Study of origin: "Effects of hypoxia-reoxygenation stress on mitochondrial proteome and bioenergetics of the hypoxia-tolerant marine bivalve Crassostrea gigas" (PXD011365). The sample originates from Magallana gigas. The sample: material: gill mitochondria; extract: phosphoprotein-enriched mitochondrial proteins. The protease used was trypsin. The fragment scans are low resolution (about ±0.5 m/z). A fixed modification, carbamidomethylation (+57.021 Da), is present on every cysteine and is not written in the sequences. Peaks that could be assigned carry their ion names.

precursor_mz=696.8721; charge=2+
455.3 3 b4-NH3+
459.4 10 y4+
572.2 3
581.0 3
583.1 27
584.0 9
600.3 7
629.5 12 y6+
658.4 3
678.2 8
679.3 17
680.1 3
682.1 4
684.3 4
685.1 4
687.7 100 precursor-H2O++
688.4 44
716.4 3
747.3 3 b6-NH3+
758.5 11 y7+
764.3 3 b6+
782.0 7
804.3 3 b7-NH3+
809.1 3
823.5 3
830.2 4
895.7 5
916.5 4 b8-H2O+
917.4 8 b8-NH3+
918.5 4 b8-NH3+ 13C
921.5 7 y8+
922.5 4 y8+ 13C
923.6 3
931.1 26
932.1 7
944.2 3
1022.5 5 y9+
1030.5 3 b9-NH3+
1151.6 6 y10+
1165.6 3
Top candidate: QLETYEGILQAK (near certain, 99%)
Mods: none; Calculated monoisotopic mass: 1391.7296 Da; Precursor mass error: +0.0 ppm; Order not fixed by the main ion series: Q1-L2, G7-I8, L9-K12